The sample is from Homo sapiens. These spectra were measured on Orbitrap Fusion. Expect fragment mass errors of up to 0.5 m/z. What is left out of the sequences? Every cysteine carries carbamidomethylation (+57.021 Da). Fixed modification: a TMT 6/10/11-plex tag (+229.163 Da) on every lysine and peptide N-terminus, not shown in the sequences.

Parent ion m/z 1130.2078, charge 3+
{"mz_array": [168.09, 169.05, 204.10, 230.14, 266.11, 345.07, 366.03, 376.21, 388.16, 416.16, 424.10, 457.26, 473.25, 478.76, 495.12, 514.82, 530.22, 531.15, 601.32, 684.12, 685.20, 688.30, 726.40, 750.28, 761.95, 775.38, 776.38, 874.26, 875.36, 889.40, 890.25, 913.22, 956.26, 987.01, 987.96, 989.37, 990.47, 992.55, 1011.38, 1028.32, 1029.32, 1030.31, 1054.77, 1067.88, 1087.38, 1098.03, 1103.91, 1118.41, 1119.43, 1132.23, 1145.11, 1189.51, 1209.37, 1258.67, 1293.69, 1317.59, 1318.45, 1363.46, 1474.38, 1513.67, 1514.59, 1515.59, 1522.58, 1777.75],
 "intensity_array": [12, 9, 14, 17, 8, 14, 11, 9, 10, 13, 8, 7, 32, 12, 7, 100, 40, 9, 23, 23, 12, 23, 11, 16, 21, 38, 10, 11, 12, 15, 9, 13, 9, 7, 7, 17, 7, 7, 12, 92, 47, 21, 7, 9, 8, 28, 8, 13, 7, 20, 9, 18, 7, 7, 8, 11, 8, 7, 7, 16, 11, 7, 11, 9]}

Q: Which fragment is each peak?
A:
376.21,y1
473.25,y2
530.22,y3
266.11,y3++
601.32,y4
688.30,y5
775.38,y6
874.26,y7
989.37,y8
1118.41,y9
1189.51,y10
1317.59,y11
1513.67,y13
345.07,b1
416.16,b2
913.22,b6
457.26,b6++
1028.32,b7
514.82,b7++
1293.69,b10
726.40,b12++
761.95,b13++
987.01,b16++
1011.38,b7-NH3
1363.46,b11-NH3
1777.75,b15-H3PO4
889.40,b15-H3PO4++
987.96,b17-H3PO4++
1087.38,b19-H3PO4++
1209.37,b21-H3PO4++
1258.67,b22-H3PO4++
388.16,a2 or y6++
1132.23,y21-H3PO4++ or y20++
1522.58,b13 or y27++
531.15,y3 M+1
776.38,y6 M+1
990.47,y8 M+1
1029.32,b7 M+1
1119.43,y9 M+1
1318.45,y11 M+1
1514.59,y13 M+1

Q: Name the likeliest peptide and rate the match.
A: DAPERDDPPASAAWS(ph)PVQAEDVSSAGPK
Conf.: 99%